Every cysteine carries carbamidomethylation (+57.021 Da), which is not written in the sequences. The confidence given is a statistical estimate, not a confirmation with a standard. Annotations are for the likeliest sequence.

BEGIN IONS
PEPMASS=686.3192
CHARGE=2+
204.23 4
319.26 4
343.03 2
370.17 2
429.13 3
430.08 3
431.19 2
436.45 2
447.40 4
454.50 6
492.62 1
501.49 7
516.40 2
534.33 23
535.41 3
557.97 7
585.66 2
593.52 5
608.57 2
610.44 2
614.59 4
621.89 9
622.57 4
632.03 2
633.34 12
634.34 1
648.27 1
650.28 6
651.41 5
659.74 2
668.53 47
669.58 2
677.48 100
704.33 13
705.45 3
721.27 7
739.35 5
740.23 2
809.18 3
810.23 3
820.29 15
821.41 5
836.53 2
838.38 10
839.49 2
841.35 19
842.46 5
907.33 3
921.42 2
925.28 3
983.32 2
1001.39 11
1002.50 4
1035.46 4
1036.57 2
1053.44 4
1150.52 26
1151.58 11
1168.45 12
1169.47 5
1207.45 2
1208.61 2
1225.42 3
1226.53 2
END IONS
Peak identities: 204.23 -> y2 +GK; 319.26 -> y3 +D; 447.40 -> y5 +GA; 534.33 -> y6 +S; 633.34 -> y7 +V; 704.33 -> y8 +A; 841.35 -> y9 +H; 1001.39 -> y10 +C; 557.97 -> y11^2+ +L; 593.52 -> y12^2+ +A; 621.89 -> y13^2+ +G; 668.53 -> b6; 739.35 -> b7 +A; 838.38 -> b8 +V; 925.28 -> b9 +S; 1053.44 -> b11 +GA; 1168.45 -> b12 +D; 429.13 -> y5-H2O; 650.28 -> b6-H2O; 721.27 -> b7-H2O; 820.29 -> b8-H2O; 907.33 -> b9-H2O; 1035.46 -> b11-H2O; 1150.52 -> b12-H2O; 677.48 -> p-H2O^2+; 535.41 -> y6 M+1; 634.34 -> y7 M+1; 669.58 -> b6 M+1; 705.45 -> y8 M+1; 740.23 -> b7 M+1; 821.41 -> b8-H2O M+1; 839.49 -> b8 M+1; 842.46 -> y9 M+1; 1002.50 -> y10 M+1; 1036.57 -> b11-H2O M+1; 1151.58 -> b12-H2O M+1; 1169.47 -> b12 M+1
Potential peptides:
1. EGALCHAVSGADGK (prob. 99%)
Chemical formula: C55H90N18O21S; Monoisotopic mass: 1370.6249 Da; Precursor error: -0.7 ppm; Protein: Carbohydrate-binding-like fold (OsJ_01438, A2ZS73)

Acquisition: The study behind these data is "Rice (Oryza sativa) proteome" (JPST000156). The specimen is from Oryza sativa. Recorded for this sample: material: undifferentiated cultured cells; extract: tryptic digest. Enzyme used for proteolysis: trypsin. Instrument of acquisition: LTQ Orbitrap. Fragments were measured at unit resolution, so match them within 0.5 m/z.